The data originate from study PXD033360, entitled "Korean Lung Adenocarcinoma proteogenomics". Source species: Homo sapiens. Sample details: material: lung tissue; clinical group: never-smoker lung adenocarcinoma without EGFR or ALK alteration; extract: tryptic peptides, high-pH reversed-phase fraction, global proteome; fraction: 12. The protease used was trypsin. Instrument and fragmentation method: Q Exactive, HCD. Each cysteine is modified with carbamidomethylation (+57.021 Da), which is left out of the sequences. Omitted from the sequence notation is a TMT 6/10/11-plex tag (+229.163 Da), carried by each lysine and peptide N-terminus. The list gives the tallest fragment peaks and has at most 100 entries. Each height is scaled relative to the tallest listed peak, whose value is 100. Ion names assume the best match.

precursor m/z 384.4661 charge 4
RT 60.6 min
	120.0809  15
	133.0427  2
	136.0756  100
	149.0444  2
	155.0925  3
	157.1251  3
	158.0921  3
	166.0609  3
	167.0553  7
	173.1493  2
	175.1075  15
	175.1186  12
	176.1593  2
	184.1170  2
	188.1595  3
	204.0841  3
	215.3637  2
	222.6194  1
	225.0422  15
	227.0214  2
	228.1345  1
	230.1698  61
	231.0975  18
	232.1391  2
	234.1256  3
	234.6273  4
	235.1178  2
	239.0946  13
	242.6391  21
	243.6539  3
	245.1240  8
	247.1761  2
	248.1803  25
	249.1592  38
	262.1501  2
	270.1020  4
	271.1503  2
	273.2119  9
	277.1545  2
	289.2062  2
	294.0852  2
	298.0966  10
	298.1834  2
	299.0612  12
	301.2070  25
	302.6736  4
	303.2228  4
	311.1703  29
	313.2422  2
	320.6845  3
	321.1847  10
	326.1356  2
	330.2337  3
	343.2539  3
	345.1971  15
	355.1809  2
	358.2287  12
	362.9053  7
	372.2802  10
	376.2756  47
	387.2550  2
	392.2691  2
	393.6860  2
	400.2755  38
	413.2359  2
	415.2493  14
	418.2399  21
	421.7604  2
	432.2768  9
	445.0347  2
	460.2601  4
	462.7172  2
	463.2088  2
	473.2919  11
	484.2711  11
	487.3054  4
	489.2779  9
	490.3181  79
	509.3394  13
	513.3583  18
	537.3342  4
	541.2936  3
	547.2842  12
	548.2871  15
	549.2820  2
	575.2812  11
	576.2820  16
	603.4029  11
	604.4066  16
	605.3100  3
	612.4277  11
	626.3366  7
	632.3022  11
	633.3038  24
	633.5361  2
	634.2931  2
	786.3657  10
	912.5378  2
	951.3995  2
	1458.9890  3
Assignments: 175.1186 = y1, 262.1501 = y2, 418.2399 = y4, 489.2779 = y5, 626.3366 = y6, 786.3657 = y7, 393.6860 = y7++, 301.2070 = b1, 400.2755 = b2, 513.3583 = b3, 612.4277 = b4, 158.0921 = y1-NH3, 245.1240 = y2-NH3, 273.2119 = a1, 372.2802 = a2, 133.0427 = imm C(cam), 230.1698 = tag ion
Peptide candidates:
- AVLVHCHAGVSR | 0.99
Modified residues: only the fixed ones
Formula: C63[13C]4H112N21[15N]O17S
Theoretical neutral mass: 1533.8401 Da
Explained intensity: 24%
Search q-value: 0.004
Source protein: Dual specificity protein phosphatase 12 (DUSP12, Q9UNI6)
Residues: 110-121
Order taken from the database: G9-V10